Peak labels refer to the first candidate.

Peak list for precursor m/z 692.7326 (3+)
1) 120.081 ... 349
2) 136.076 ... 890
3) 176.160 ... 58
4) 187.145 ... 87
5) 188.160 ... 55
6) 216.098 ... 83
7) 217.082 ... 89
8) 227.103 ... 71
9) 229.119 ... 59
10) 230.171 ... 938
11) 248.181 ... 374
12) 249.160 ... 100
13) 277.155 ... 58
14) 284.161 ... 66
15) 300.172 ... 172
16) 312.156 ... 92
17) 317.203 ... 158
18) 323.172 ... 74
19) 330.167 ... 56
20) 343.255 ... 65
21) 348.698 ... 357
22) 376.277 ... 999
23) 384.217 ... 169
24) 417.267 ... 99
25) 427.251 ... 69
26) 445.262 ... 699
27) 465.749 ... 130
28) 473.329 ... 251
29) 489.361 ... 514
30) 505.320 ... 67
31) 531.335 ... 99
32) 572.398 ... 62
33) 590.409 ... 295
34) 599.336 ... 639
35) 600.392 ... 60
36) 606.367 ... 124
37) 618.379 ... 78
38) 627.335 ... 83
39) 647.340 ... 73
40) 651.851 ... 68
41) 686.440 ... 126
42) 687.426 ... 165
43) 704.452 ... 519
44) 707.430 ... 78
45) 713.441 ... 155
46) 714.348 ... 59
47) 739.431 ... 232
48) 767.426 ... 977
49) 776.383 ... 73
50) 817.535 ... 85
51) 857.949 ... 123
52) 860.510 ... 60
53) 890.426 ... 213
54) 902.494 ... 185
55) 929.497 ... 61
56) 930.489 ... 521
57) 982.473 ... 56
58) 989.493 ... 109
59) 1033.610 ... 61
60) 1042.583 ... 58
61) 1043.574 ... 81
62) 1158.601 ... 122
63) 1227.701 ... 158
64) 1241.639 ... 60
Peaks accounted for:
immonium Y: 136.076
int(NT): 216.098
int(DT): 217.082
int(LD): 229.119
cleaved tag: 230.171
int(YL-CO): 249.160
int(YL): 277.155
int(LDT-H2O): 312.156
b_1: 317.203
int(PGPA): 323.172
int(LDT): 330.167
y_1: 376.277
a_2: 417.267
b_2-H2O: 427.251
b_2: 445.262
y_2: 489.361
y_3-H2O: 572.398
y_3: 590.409
b_4: 599.336
y_4-H2O: 686.440
y_4-NH3: 687.426
y_4: 704.452
y_11^2+: 739.431
b_6: 767.426
y_5: 817.535
a_7: 902.494
b_7: 930.489
y_7: 1033.610
b_8: 1043.574
b_9: 1158.601
b_10-H2O: 1241.639
Hits:
1. (tmt)-SQPGPAYLDTLNTLK(tmt) | secure
Chemical formula: C88[13C]8H156N20[15N]2O28
Calculated mass: 2075.1669 Da
Precursor mass error: +4.4 ppm
Cleavages seen: 12 of 14
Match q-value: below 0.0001
Protein match: Utrophin (Utrn, E9Q6R7)
Taxon: Mus musculus
Observed mass: 2075.176 Da
Order not fixed by the main ion series: P3-G4, P5-A6

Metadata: The sample originates from Mus musculus. Protease: trypsin. Data acquired on Orbitrap Fusion Lumos.